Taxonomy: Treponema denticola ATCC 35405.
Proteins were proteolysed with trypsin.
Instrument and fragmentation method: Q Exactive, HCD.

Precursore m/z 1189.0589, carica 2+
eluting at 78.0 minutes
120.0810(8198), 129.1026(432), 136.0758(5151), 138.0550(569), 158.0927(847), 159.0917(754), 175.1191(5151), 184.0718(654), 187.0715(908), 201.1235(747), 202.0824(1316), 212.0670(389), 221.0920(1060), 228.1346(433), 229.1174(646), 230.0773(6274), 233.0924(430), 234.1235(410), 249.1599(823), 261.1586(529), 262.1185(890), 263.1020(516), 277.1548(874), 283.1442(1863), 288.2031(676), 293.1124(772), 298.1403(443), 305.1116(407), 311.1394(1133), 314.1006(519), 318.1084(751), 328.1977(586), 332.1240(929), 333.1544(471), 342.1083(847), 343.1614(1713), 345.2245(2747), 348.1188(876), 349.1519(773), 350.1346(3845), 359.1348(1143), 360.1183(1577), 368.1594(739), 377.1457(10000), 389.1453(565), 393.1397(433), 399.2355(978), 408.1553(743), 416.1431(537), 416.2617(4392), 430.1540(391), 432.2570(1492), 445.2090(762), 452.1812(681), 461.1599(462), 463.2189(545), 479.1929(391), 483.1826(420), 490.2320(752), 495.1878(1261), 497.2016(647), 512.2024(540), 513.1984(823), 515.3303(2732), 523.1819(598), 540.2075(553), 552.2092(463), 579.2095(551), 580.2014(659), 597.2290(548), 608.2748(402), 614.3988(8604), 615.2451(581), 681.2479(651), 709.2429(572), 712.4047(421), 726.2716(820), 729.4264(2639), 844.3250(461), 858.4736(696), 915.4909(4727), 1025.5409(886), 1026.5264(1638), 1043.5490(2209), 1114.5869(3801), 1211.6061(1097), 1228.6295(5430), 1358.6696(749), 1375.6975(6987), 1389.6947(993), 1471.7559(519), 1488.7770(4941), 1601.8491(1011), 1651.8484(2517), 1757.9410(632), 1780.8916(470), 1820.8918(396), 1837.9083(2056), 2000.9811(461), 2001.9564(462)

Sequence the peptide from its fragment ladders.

Precursor m/z = 1189.0589, charge = 2+, neutral mass = 2376.103 Da.

For the y series, read from the C-terminus and start from water plus a proton (19.018):
y1 175.1191: +156.1013 = R
y2 288.2031: +113.0840 = L/I
y3 345.2245: +57.0214 = G
y4 416.2617: +71.0372 = A
y5 515.3303: +99.0686 = V
y6 614.3988: +99.0685 = V
y7 729.4264: +115.0276 = D
y8 858.4736: +129.0472 = E
y9 915.4909: +57.0173 = G
y10 1043.5490: +128.0581 = Q
y11 1114.5869: +71.0379 = A
y12 1228.6295: +114.0426 = N
y13 1375.6975: +147.0680 = F
y14 1488.7770: +113.0795 = L/I
y15 1651.8484: +163.0714 = Y
y16 1780.8916: +129.0432 = E
y17 1837.9083: +57.0167 = G
y18 2000.9811: +163.0728 = Y
What is left from the last y ion to MH+: 376.13 = a gap of unknown composition

b-ion series, N-terminus onward, starting at 1.007 (a proton):
b2 230.0773: +229.0700 = a gap that may be D + N (this step gives no order)
b3 377.1457: +147.0684 = F
b4 540.2075: +163.0618 = Y
b5 597.2290: +57.0215 = G
b6 726.2716: +129.0426 = E

What the steps support is <229.0700>FYGEYLFNAQGEDVVAGLR; they leave the rest open. I and L are not distinguished.

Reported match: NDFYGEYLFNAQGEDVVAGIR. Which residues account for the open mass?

229.0700: ND, 229.070 by calculation
The peptide's calculated mass is 2376.102 Da.

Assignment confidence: 0.99
Labelled peaks: 377.1457 b3 | 614.3988 y6 | 120.0810 immonium F | 1375.6975 y13 | 230.0773 b2 | 1228.6295 y12 | 136.0758 immonium Y | 175.1191 y1 | 1488.7770 y14 | 915.4909 y9 | 416.2617 y4 | 350.1346 int. YGE | 1114.5869 y11 | 345.2245 y3 | 515.3303 y5 | 729.4264 y7 | 1651.8484 y15 | 1043.5490 y10 | 1837.9083 y17 | 283.1442 int. FY-CO | 1026.5264 y10-NH3 | 360.1183 b3-NH3 | 202.0824 a2 | 359.1348 b3-H2O | 311.1394 int. FY | 1211.6061 y12-NH3 | 221.0920 int. YG | 399.2355 y4-NH3 | 332.1240 int. YGE-H2O | 187.0715 int. GE | 262.1185 int. FN | 1025.5409 y10-H2O | 277.1548 int. YL | 158.0927 y1-NH3 | 249.1599 int. YL-CO | 513.1984 int. YGEY | 726.2716 b6 | 349.1519 a3 | 293.1124 int. EY | 1358.6696 y13-NH3 | 368.1594 int. FYG | 858.4736 y8 | 288.2031 y2 | 580.2014 b5-NH3 | 497.2016 int. FYGE | 523.1819 b4-NH3 | 328.1977 y3-NH3 | 709.2429 b6-NH3 | 540.2075 b4 | 597.2290 b5 | 463.2189 int. GEYL | 261.1586 int. LF | 1471.7559 y14-NH3 | 263.1020 int. DF | 333.1544 int. FNA | 1780.8916 y16 | 2000.9811 y18 | 228.1346 int. VAG | 712.4047 y7-NH3 | 234.1235 int. FN-CO | 1820.8918 y17-NH3 | 430.1540 int. QGED | 212.0670 b2-H2O
Probably mixed in: DINFMGVIVTNENVTLADKER, 2+, precursor 1189.61. Ions: 229.1174 b2 | 343.1614 b3 | 432.2570 y3 | 490.2320 b4 | 1389.6947 y12 | 1601.8491 y14 | 1757.9410 y16